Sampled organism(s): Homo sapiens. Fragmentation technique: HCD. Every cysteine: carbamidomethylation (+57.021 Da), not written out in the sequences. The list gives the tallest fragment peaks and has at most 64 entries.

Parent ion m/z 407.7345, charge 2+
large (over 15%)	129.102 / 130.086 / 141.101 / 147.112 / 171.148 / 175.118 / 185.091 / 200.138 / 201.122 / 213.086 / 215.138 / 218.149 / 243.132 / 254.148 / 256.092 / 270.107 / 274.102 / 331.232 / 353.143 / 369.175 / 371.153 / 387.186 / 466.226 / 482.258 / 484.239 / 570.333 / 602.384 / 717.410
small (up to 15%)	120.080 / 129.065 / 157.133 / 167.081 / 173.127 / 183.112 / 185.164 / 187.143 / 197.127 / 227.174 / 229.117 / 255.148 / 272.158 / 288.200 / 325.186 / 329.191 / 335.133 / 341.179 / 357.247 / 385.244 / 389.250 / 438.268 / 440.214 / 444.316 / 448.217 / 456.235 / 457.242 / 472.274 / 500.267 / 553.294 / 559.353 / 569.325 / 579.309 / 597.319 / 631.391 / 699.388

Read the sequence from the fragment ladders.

Charge 2+ and m/z 407.7345 put the neutral mass of the precursor at 813.454 Da.

Reading from the C-terminal end, the y series starts at water plus a proton (19.018):
y1 147.112: +128.094 = K
y2 218.149: +71.037 = A
y3 331.232: +113.083 = L/I
y4 444.316: +113.084 = L/I
y6 602.384: +158.068 = perhaps A + S, or G + T (order unknown)
y7 717.410: +115.026 = D
Last y ion to MH+: 97.05 = P

b fragments, read from the N-terminus, starting with one proton (1.007):
b2 213.086: +212.079 = perhaps D + P (order unknown)
b3 270.107: +57.021 = G
b4 371.153: +101.046 = T
b5 484.239: +113.086 = L/I
b6 597.319: +113.080 = L/I
Between the last b ion and the whole peptide (MH+ - H2O): 199.13 = perhaps A + K (order unknown)

The match is the peptide PDGTLLAK. Its calculated mass is 813.460 Da. The steps do not tell L from I, so the letters chosen there are not shown by the ladders.

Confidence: very high, 99%
Fragment annotation:
- y7, 717.410
- y1-H2O, 129.102
- y1, 147.112
- y1-NH3, 130.086
- y2, 218.149
- y6, 602.384
- a2, 185.091
- int GTL-H2O, 254.148
- b2, 213.086
- int TL, 215.138
- y3, 331.232
- b4-H2O, 353.143
- y2-NH3, 201.122
- b5-H2O, 466.226
- int DGTL, 387.186
- int DGT, 274.102
- b3, 270.107
- int DGT-H2O, 256.092
- b4, 371.153
- y2-H2O, 200.138
- b5, 484.239
- a6, 569.325
- y4, 444.316
- int GTL, 272.158
- int GTLL, 385.244
- b6, 597.319
- int TL-H2O, 197.127
- int LL, 227.174
- b6-H2O, 579.309
- int TL-CO, 187.143